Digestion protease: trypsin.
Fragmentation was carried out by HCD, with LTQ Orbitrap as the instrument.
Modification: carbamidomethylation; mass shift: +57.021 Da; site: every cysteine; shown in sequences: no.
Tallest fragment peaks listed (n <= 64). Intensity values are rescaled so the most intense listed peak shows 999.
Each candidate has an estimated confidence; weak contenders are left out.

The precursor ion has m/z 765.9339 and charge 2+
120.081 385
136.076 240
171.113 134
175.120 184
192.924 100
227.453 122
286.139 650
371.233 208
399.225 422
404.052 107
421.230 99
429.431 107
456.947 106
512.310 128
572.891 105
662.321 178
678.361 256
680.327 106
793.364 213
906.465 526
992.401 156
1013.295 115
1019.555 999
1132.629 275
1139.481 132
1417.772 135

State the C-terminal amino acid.
R, that is, arginine.

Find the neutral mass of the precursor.
Neutral mass = 2 × (m/z − 1.00728) = 1529.853 Da.

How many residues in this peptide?
Peptide length = 13 residues.

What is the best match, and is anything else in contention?
IGDLIILDQFIDR
Match probability: 99%

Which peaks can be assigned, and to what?
120.081,Imm-F
171.113,b2
175.120,y1
286.139,b3
399.225,b4
512.310,b5
678.361,y5
906.465,y7
1019.555,y8
1132.629,y9
1417.772,y12

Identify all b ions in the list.
b2, b3, b4 and b5.